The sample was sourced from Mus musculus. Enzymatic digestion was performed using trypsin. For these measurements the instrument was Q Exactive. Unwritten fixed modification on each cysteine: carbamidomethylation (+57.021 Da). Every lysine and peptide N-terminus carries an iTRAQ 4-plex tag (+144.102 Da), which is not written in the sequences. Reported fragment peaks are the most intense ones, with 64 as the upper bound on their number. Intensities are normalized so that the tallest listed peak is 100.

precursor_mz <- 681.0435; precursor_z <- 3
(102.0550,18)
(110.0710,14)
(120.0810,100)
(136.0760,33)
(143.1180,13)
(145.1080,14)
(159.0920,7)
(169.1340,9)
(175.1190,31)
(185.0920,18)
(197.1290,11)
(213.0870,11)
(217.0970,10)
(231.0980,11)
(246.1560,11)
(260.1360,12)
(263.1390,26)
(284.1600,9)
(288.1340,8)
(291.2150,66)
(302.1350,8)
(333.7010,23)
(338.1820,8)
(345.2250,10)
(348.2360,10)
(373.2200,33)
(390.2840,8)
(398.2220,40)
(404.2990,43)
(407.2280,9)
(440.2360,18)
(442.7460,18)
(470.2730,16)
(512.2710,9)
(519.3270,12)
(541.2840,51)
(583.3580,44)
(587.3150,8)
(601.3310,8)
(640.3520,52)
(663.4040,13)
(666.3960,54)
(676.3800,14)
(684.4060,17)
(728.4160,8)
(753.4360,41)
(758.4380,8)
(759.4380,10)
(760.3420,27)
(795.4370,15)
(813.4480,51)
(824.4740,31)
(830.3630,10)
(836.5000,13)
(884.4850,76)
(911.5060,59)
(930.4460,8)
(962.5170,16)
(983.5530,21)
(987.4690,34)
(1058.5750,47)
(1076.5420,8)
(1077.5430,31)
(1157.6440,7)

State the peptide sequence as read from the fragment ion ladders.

The precursor sits at m/z 681.0435 with charge 3+, so the neutral mass is 2040.109 Da.

y ladder, read from the C-terminal end, beginning with water plus a proton (19.018):
y1 175.1190: +156.1012 = R
y2 246.1560: +71.0370 = A
y4 440.2360: +194.0800 = perhaps G + H (order unknown)
y5 541.2840: +101.0480 = T
y6 640.3520: +99.0680 = V
y7 753.4360: +113.0840 = L/I
y8 824.4740: +71.0380 = A
y9 911.5060: +87.0320 = S
y10 1058.5750: +147.0690 = F
y11 1157.6440: +99.0690 = V
Spacing between the final y ion and MH+: 883.47 = a stretch of undetermined residues

b fragments, read from the N-terminus, starting with one proton (1.007):
b1 260.1360: +259.1287 = D with the terminal +144.10
b2 373.2200: +113.0840 = L/I
b3 470.2730: +97.0530 = P
b4 583.3580: +113.0850 = L/I
b5 684.4060: +101.0480 = T
b6 813.4480: +129.0420 = E
b7 884.4850: +71.0370 = A
b8 983.5530: +99.0680 = V

That gives DLPLTEAVFSALVT{194.0800}AR; these steps do not settle the rest. Each L may be isoleucine.

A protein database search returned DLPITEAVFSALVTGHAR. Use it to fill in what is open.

Gap 194.0800 -> GH (194.080)
The whole peptide comes to 2040.113 Da, against 2040.109 measured.

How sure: 99%
Peak annotations:
imm. F 120.08
b7 884.49
y9 911.51
b5-H2O 666.40
y6 640.35
b6 813.45
y5 541.28
y10 1058.58
b4 583.36
y7 753.44
b2 373.22
y8 824.47
y1 175.12
b8 983.55
y4 440.24
imm. E 102.06
b5 684.41
b3 470.27
b6-H2O 795.44
cleaved tag 145.11
imm. H 110.07
b1 260.14
int. TE 231.10
y2 246.16
int. TE-H2O 213.09
a2 345.23
int. PITEA 512.27
int. TEA 302.14
y11 1157.64